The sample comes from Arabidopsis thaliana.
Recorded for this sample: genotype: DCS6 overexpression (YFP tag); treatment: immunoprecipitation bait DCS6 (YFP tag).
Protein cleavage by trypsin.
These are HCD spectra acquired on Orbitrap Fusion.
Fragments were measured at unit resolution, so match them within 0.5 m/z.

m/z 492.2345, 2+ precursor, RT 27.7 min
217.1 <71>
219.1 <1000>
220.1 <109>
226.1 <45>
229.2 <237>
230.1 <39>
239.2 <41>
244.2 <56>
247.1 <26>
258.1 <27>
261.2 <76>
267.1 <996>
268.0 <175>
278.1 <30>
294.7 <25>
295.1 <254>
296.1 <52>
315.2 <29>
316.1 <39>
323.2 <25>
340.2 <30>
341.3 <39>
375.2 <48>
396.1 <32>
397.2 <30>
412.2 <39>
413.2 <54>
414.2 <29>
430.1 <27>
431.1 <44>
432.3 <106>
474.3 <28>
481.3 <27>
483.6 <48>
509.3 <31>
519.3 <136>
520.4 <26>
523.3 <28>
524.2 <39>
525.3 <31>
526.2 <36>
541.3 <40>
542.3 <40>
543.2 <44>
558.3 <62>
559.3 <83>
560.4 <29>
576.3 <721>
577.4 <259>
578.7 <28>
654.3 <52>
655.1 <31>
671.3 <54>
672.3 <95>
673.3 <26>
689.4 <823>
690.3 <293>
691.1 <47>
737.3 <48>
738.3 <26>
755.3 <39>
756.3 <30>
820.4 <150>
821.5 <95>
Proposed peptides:
1) YMIGSGNNK, 99%
Mods: none
Chemical formula: C41H66N12O14S
Error: +0.2 ppm
Cleavages seen: 7 of 8
Neutral mass: 982.454 Da
Peptide ends: one end was not made by the enzyme
Fragment matches: a2 (267.1) | y7 (689.4) | y6 (576.3) | y7 isotope (690.3) | y6 isotope (577.4) | b2 (295.1) | y8 (820.4) | y5 (519.3) | y4 (432.3) | y7-NH3 (672.3) | y8 isotope (821.5) | y6-NH3 (559.3) | y2 (261.2) | y6-H2O (558.3) | y2-NH3 (244.2) | y7-H2O (671.3) | y3 (375.2) | y6-NH3 isotope (560.4) | y7-NH3 isotope (673.3) | y5 isotope (520.4)